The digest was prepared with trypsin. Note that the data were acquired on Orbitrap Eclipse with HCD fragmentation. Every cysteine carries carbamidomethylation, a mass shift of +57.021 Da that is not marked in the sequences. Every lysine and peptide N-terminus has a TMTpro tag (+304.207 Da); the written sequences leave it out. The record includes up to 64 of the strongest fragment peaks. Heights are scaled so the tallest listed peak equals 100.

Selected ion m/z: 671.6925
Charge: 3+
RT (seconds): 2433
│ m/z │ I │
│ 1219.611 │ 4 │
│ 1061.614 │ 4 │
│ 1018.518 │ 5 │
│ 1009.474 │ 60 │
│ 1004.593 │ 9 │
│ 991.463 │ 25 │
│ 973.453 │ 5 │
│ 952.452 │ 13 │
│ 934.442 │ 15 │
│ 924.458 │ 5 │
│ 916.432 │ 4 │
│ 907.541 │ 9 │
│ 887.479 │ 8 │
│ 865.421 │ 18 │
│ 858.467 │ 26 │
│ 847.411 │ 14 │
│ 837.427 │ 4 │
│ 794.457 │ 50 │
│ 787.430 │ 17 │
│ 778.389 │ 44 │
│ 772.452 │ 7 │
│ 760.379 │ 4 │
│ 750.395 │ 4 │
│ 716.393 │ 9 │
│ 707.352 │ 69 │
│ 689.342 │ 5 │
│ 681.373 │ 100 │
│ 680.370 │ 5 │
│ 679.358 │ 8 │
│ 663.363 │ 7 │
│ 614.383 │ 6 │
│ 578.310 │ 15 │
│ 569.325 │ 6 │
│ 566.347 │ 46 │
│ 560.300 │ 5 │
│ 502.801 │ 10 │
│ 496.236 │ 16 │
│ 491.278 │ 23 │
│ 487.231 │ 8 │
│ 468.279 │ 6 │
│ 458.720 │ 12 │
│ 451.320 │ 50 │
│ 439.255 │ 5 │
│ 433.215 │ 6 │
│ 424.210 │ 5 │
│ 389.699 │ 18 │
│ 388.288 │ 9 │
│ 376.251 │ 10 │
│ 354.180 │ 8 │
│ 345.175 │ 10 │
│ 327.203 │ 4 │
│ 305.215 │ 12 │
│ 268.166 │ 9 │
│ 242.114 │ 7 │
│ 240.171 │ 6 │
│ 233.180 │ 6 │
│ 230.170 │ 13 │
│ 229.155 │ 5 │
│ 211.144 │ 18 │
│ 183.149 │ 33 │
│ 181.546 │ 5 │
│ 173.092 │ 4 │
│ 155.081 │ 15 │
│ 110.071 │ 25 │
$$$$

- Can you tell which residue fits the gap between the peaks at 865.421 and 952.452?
  Delta = 87.031; match: serine (S) (residue mass 87.032).

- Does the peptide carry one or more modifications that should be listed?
  No, none.

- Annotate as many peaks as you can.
  GP internal at 155.081 | PL-CO internal at 183.149 | PL internal at 211.144 | SGP internal at 242.114 | GPL internal at 268.166 | tag ion at 305.215 | b1 at 376.251 | PLLD internal at 439.255 | y1 at 451.320 | b2 at 491.278 | y6(2+) at 502.801 | b3-H2O at 560.300 | y2 at 566.347 | b3 at 578.310 | y3-H2O at 663.363 | a4 at 679.358 | y3 at 681.373 | b4-H2O at 689.342 | b4 at 707.352 | a5 at 750.395 | b5-H2O at 760.379 | b5 at 778.389 | y4 at 794.457 | a6 at 837.427 | b6-H2O at 847.411 | b6 at 865.421 | y5 at 907.541 | a7 at 924.458 | b7-H2O at 934.442 | b7 at 952.452 | b8-H2O at 991.463 | y6 at 1004.593 | b8 at 1009.474 | y7 at 1061.614 | b10 at 1219.611

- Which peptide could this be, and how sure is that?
  * ADSEASSGPLLDDK | very high

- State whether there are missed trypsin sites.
  Zero.